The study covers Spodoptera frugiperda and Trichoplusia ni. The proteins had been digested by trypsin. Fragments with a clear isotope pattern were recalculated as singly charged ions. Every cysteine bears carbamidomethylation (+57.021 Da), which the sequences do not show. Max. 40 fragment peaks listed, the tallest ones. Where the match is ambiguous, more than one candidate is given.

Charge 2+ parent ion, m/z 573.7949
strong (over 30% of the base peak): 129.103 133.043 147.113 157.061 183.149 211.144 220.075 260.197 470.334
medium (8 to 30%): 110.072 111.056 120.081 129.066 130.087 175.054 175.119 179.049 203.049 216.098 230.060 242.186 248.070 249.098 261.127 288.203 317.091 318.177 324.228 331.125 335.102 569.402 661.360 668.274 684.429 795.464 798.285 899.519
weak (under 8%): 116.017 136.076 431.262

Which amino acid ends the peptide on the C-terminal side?
That is lysine (K).

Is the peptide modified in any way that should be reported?
Nope.

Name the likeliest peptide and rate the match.
CSSQDVPILK
Est. probability: 99%

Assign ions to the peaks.
y1-H2O: 129.103
y1-NH3: 130.087
a1: 133.043
y1: 147.113
internal PI-CO: 183.149
internal PI: 211.144
internal SQ: 216.098
a2: 220.075
b2-H2O: 230.060
y2-H2O: 242.186
b2: 248.070
y2: 260.197
b3-H2O: 317.091
internal PIL: 324.228
internal SQD: 331.125
b3: 335.102
y4: 470.334
y5: 569.402
y6: 684.429
y7-NH3: 795.464
y8: 899.519